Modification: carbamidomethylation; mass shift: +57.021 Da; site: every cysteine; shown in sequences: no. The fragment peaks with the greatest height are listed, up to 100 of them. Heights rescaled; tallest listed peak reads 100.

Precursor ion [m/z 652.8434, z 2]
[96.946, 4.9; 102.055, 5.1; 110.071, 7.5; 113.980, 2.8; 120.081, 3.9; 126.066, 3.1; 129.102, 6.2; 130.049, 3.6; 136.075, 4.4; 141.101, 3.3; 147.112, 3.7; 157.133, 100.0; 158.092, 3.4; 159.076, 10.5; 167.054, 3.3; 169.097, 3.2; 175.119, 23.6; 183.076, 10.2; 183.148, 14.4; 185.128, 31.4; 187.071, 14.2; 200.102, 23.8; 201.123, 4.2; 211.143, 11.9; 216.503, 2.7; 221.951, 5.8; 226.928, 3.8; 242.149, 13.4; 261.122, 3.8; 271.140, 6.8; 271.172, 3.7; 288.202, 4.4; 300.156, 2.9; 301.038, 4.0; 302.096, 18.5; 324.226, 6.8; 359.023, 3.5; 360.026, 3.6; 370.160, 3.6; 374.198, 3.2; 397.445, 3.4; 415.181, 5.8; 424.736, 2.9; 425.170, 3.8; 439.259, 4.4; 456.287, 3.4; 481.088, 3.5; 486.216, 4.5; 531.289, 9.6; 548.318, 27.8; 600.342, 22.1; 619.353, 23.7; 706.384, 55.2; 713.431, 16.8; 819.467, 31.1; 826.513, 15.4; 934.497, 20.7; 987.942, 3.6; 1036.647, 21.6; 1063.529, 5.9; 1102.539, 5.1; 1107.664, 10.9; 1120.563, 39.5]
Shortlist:
1. AIGEDLSAPYIR (0.99)
Mods: none
Matched intensity: 65%
Bond coverage: 9 of 11
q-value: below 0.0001
Protein match: Squalene--hopene cyclase (shc, A0A0K2G895)
Neutral mass: 1303.672 Da
Order not shown by the fragments: A1-I2, P9-Y10
Interpreted peaks:
102.055 immonium E
136.075 immonium Y
141.101 internal AP-CO
157.133 a2+
158.092 y1-NH3+
159.076 internal SA
169.097 internal AP
175.119 y1+
185.128 b2+
187.071 internal GE
201.123 internal LS
242.149 b3+
261.122 internal PY
271.172 y2-NH3+
288.202 y2+
300.156 internal IGE
302.096 internal GED
415.181 internal IGED
486.216 b5+
531.289 y4-NH3+
548.318 y4+
619.353 y5+
706.384 y6+
819.467 y7+
934.497 y8+
1063.529 y9+
1102.539 y10-H2O+
1120.563 y10+

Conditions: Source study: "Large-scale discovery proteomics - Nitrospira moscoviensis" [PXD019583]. Sampled organism(s): Nitrospira moscoviensis. Conditions of this sample: run type: fraction series; strain: M-1; genome: NZ_CP011801.1; material: cells; medium: NOB mineral salts medium with nitrite; setting: membrane bioreactor, steady state; extract: soluble protein fraction, high pH reversed-phase fractionated; fraction: high pH fraction 8. Digestion protease: trypsin. Spectra from Q Exactive.